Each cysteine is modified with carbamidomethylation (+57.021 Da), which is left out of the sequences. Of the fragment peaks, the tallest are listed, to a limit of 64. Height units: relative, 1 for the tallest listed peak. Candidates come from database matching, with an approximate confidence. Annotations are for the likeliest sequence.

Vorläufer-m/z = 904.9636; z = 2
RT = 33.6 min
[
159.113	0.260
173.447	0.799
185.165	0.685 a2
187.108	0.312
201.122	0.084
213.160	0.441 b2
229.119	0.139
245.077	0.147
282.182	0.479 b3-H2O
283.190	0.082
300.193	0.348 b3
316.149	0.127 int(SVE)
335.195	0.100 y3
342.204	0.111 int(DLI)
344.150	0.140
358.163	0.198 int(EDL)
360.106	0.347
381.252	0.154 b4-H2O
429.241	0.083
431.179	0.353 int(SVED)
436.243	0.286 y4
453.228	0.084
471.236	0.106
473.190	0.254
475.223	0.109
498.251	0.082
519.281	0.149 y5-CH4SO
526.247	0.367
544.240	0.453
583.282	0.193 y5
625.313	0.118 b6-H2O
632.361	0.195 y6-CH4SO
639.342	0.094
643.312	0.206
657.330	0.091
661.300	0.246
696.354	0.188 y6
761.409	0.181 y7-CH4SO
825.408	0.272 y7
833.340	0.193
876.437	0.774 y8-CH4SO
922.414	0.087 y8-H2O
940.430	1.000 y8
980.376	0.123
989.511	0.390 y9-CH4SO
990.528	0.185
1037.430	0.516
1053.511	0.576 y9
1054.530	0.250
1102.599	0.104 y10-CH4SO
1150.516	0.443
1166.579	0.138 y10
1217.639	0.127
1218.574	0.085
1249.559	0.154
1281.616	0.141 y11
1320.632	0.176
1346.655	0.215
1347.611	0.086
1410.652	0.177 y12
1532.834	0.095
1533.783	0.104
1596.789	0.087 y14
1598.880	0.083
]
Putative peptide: LVSVEDLIN[Deamidated]ELM[Oxidation]TSTK
Confidence in the match: very strong, 99%
Calculated mass: 1807.9125 Da
Intensity explained: 52%
Cleavages seen: 12 of 15
Species: Fusobacterium nucleatum
Measured neutral mass: 1807.913 Da
Order taken from the database: L1-V2, S14-K16

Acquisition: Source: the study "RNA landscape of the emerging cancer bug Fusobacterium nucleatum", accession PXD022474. Taxonomy: Fusobacterium nucleatum subsp. nucleatum ATCC 23726. Conditions of this sample: strain: ATCC 23726. Digestion protease: trypsin. The mass spectrometer used was Orbitrap Fusion, with HCD as the fragmentation method.